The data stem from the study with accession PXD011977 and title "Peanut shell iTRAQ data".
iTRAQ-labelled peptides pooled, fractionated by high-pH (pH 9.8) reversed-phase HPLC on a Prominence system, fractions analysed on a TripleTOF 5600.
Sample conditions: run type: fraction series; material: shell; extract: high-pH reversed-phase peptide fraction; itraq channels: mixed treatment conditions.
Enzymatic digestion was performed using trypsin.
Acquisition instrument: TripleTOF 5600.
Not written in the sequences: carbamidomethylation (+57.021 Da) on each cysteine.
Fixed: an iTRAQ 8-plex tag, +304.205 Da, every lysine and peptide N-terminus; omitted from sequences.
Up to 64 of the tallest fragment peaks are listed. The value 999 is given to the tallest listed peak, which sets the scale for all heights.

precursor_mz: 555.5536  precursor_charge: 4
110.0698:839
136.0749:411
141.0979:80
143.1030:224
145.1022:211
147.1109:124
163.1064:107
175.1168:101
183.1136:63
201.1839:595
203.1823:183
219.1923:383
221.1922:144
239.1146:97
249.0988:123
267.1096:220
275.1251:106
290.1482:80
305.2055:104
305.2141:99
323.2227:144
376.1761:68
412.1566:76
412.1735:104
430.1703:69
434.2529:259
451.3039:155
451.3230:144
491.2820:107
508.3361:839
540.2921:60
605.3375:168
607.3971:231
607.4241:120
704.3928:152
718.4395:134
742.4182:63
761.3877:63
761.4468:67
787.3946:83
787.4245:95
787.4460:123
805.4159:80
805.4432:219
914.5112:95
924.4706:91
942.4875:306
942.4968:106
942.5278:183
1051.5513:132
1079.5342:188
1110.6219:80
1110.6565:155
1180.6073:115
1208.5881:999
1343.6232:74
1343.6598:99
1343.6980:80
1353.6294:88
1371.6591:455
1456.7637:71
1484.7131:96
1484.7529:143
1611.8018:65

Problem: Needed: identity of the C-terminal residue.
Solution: K, lysine.

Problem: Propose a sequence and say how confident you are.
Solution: EGNVTHHEYIQVGK
How sure: 99%

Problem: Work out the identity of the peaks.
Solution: 451.3230: y(1) | 508.3361: y(2) | 607.3971: y(3) | 434.2529: b(1) | 491.2820: b(2) | 704.3928: b(4) | 805.4432: b(5) | 942.4968: b(6) | 1079.5342: b(7) | 1208.5881: b(8) | 1371.6591: b(9) | 1484.7529: b(10) | 718.4395: y(4)-NH3 | 787.4245: b(5)-H2O | 924.4706: b(6)-H2O | 1353.6294: b(9)-H2O | 1180.6073: a(8) | 1343.6598: a(9) | 239.1146: internal TH | 249.0988: internal HE-H2O | 267.1096: internal HE | 275.1251: internal HH | 376.1761: internal THH | 430.1703: internal HEY | 110.0698: immonium H | 136.0749: immonium Y | 305.2141: tag ion

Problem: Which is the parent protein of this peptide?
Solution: 1,3-beta-glucan synthase (Ahy_A07g036037, A0A445CF14), residues 1461 to 1474 (other genes whose proteins hold it: 6).